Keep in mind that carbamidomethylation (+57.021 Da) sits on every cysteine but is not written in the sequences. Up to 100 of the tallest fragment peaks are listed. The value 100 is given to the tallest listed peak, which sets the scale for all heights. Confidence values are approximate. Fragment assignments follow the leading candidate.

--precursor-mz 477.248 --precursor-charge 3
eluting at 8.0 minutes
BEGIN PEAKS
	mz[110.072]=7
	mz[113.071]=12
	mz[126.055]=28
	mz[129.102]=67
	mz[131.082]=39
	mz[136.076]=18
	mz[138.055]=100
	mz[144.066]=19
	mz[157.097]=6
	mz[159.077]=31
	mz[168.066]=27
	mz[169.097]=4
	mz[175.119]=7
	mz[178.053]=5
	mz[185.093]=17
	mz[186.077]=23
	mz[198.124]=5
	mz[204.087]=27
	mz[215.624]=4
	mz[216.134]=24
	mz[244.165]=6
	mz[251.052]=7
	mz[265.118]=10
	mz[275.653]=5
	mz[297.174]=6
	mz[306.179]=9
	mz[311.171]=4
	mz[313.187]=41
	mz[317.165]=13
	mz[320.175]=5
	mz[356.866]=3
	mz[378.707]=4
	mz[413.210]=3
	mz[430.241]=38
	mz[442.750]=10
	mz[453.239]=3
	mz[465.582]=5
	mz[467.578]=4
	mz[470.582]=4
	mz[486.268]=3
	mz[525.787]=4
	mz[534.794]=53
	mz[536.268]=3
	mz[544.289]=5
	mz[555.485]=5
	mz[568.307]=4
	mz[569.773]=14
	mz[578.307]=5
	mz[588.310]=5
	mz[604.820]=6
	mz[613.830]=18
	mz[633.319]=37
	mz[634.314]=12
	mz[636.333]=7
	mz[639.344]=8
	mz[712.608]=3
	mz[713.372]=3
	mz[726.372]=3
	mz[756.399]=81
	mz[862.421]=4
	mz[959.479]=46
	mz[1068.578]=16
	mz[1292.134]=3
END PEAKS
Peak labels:
  175.119 y1
  430.241 y4
  215.624 y4^2
  588.310 y6
  756.399 y8
  378.707 y8^2
  442.750 y9^2
  486.268 y10^2
  1068.578 y11
  534.794 y11^2
  356.866 y11^3
  578.307 y12^2
  159.077 b2
  568.307 b6
  639.344 b7
  320.175 b7^2
  726.372 b8
  413.210 y4-NH3
  525.787 y11-H2O^2
  453.239 b5-H2O
  275.653 b6-H2O^2
  311.171 b7-H2O^2
  131.082 a2
  138.055 oxonium HexNAc fragment
  144.066 oxonium HexNAc fragment
  168.066 oxonium HexNAc-2H2O
  186.077 oxonium HexNAc-H2O
  204.087 oxonium HexNAc
  613.830 Y0^2
  157.097 internal SP-CO
  169.097 internal PA
  185.093 internal SP
  198.124 internal SK-H2O
  216.134 internal SK
  313.187 internal PSK
Peptide call: ASPSKPASAPASR, carrying O-linked sugar of composition HexNAc1 (+203.079 Da) at an undetermined site
Chance of being right: 0.90
Other candidates: none
Neutral mass: 1428.722 Da

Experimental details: The origin of the sample is Homo sapiens. Immunoprecipitation with anti-DDX4 or control IgG; peptides separated on a 15 cm C18 nano-column with a 40 min gradient on Easy-nLC1200 coupled to Q Exactive HF, data-dependent top-10 HCD. Experimental condition: treatment: anti-DDX4 immunoprecipitation; extract: immunoprecipitate. Proteolysis was carried out with trypsin. Ions fragmented via HCD.